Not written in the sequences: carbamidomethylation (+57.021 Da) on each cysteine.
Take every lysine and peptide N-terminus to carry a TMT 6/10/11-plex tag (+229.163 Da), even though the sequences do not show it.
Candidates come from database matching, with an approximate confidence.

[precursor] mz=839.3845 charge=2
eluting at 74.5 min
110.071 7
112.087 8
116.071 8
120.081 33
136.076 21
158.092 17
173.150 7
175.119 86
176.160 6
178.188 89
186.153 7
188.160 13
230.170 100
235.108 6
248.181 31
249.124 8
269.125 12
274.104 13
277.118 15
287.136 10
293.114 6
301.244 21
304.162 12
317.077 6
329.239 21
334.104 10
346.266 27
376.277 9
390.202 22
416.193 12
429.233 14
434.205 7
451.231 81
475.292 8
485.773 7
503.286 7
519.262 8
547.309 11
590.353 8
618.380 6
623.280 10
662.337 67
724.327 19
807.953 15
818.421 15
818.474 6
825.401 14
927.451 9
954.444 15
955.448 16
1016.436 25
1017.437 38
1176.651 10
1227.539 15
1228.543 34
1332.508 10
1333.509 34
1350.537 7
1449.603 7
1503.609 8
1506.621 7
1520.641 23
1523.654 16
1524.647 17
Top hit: VW(+31.99)DYETGDFER
Reliability: 0.90
Modified residues: dioxidation on W2; Bond coverage: 9 of 10; From protein: Platelet-activating factor acetylhydrolase IB subunit beta (PAFAH1B1, P43034); Organism: Homo sapiens
Ions assigned: immonium R-NH3 112.087 | immonium F 120.081 | immonium Y 136.076 | y1-NH3 158.092 | y1 175.119 | intact tag 230.170 | int FE-CO 249.124 | int TGD 274.104 | int FE 277.118 | y2-NH3 287.136 | int YE 293.114 | a1 301.244 | y2 304.162 | b1 329.239 | int W(+31.99)D 334.104 | y3-NH3 434.205 | y3 451.231 | b2 547.309 | y5 623.280 | b3 662.337 | y6 724.327 | b4 825.401 | b5 954.444 | b5 13C 955.448 | y8 1016.436 | b8 1227.539 | y10-NH3 1332.508

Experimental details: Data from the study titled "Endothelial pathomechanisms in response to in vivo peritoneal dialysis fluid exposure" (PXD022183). The sample is from Homo sapiens. Proteolytic enzyme: trypsin. Instrument and fragmentation method: Q Exactive, HCD.